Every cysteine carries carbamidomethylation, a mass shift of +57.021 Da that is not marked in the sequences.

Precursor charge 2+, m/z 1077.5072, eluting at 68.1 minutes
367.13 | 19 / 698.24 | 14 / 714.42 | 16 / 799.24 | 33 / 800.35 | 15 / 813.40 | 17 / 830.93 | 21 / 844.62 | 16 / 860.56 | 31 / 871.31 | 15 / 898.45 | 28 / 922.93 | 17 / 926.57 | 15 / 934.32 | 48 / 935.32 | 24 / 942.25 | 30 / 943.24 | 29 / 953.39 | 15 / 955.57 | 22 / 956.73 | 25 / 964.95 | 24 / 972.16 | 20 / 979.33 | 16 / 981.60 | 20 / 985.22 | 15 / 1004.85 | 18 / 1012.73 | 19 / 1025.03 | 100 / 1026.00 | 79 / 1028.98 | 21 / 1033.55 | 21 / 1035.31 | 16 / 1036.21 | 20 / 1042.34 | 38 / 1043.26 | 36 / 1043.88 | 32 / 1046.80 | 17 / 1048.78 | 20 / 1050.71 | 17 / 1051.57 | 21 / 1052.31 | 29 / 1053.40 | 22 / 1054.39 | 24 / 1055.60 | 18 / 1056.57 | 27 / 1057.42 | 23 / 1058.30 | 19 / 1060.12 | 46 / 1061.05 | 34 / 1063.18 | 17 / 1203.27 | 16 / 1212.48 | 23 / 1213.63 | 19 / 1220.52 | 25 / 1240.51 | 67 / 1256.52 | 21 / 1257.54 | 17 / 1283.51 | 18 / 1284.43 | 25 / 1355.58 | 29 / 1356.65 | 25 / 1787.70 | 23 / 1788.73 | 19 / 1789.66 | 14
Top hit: RWLEEVEWQVTSEDYGK
Probability correct: 0.99
Other possibilities: -
Chemical formula: C97H140N24O32; Precursor mass error: -3.1 ppm; Share of listed intensity explained: 21%; Backbone bonds with an ion: 7 of 16; Order taken from the database: R1-E5, W8-Q9, S12-D14, Y15-K17
Ion assignments:
* 367.13 = y(3)
* 698.24 = y(6)
* 714.42 = b(5)
* 799.24 = y(7)
* 800.35 = y(7) iso1
* 813.40 = b(6)
* 898.45 = y(8)
* 942.25 = b(7)
* 1212.48 = y(10)
* 1213.63 = y(10) iso1
* 1256.52 = b(9)
* 1257.54 = b(9) iso1
* 1355.58 = b(10)
* 1356.65 = b(10) iso1
* 1787.70 = b(14)
* 1788.73 = b(14) iso1

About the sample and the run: The digesting enzyme was trypsin. The peptide ions were fragmented by CID. Expect fragment mass errors of up to 0.5 m/z.